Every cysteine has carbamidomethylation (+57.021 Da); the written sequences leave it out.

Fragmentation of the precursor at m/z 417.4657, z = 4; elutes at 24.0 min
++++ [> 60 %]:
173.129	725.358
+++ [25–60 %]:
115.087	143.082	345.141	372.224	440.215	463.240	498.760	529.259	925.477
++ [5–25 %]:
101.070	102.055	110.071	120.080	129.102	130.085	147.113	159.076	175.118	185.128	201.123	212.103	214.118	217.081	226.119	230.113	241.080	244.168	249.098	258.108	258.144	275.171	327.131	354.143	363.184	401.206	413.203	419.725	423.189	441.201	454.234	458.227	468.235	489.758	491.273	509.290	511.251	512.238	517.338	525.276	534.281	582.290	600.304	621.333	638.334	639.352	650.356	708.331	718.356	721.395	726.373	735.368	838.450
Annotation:
101.070,a1
102.055,imm(E)
110.071,imm(H)
115.087,int AA-CO
129.102,y1-H2O
130.085,y1-NH3
143.082,int AA
147.113,y1
159.076,int AS
173.129,int SL-CO
185.128,int LA
201.123,int SL
214.118,int AAA
217.081,int ES
226.119,int PQ
230.113,a2
241.080,b2-NH3
258.108,b2
258.144,y2-NH3
275.171,y2
327.131,b3-H2O
345.141,b3
354.143,int SEH
363.184,y6^2
372.224,y3
401.206,int ESLA
413.203,precursor-NH3^4
419.725,y7^2
440.215,b4-H2O
441.201,b4-NH3
454.234,y8-H2O^2
458.227,b4
463.240,y8^2
489.758,y9-H2O^2
491.273,y4-H2O
498.760,y9^2
509.290,y4
511.251,b5-H2O
512.238,b5-NH3
525.276,y10-H2O^2
529.259,b5
534.281,y10^2
582.290,b6-H2O
600.304,b6
638.334,y5
708.331,y6-NH3
725.358,y6
838.450,y7
925.477,y8
Rank 1: QESLAAAASISEHPQK - 99%
Modified residues: none
Elemental formula: C70H115N21O26
Bond coverage: 14 of 15
Neutral mass: 1665.834 Da
Stretches of unproven order: Q1-E2

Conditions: Organism: Homo sapiens. Digestion protease: trypsin. Fragmentation mode: HCD.